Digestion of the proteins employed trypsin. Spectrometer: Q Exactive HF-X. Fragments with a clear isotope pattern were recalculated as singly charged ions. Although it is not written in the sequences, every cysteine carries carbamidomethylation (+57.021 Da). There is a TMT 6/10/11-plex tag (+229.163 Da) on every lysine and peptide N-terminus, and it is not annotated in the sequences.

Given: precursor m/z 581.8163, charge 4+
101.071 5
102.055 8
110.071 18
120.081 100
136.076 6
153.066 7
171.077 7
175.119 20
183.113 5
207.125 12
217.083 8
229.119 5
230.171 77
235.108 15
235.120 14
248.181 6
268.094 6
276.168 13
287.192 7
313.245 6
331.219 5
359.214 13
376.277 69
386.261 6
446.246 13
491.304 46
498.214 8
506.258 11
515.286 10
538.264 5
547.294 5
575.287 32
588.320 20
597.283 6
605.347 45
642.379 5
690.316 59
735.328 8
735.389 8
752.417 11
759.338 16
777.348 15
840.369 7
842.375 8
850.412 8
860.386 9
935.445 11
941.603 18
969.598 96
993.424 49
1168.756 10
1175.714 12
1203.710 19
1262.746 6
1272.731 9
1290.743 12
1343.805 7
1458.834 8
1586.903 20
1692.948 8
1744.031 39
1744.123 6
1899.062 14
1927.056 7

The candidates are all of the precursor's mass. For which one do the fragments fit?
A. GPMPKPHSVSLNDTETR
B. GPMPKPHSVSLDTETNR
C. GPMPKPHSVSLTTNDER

A, peptide GPMPKPHSVSLNDTETR. Ion types: b and y; matched: 10 for A, 8 for B and 8 for C.

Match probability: 99%
Fragment ions: {"imm E": 102.055, "imm H": 110.071, "y1": 175.119, "whole tag": 230.171, "y2": 276.168, "b1": 287.192, "y4": 506.258, "b3": 515.286, "y6": 735.328, "y8": 935.445, "a5": 941.603, "b5": 969.598, "a7": 1175.714, "b7": 1203.710, "a8": 1262.746, "b8-H2O": 1272.731, "b8": 1290.743, "b10-H2O": 1458.834}